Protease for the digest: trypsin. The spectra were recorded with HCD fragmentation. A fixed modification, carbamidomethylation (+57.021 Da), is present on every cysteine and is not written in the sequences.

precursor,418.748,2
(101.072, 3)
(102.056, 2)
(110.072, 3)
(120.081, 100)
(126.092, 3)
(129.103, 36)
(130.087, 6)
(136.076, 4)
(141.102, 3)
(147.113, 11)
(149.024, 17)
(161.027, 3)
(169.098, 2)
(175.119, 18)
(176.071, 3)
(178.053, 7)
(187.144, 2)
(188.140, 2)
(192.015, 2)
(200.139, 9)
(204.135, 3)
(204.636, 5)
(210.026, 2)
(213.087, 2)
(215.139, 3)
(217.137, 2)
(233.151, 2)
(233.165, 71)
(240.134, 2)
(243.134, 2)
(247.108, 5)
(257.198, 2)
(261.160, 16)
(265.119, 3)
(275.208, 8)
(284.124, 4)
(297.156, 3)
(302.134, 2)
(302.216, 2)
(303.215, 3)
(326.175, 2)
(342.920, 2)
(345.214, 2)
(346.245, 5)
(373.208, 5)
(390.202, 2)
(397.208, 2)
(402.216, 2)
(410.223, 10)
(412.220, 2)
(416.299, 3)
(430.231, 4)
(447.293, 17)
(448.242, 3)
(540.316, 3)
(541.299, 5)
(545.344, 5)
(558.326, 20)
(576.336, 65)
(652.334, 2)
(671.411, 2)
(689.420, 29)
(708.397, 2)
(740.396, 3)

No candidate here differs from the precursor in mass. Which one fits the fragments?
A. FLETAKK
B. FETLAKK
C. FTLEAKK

A
Count of matched b and y ions: 9 for A, 5 for B and 5 for C.

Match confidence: 0.99
Labelled peaks:
120.081  Imm-F
233.165  a2
576.336  y5
129.103  y1-18
689.420  y6
558.326  y5-18
447.293  y4
261.160  b2
147.113  y1
200.139  int AK
275.208  y2
130.087  y1-17
346.245  y3
284.124  int ETA-18
430.231  int ETAK
215.139  int LE-28
345.214  y6^2
243.134  int LE
102.056  Imm-E
671.411  y6-18
302.134  int ETA
257.198  y2-18
390.202  b3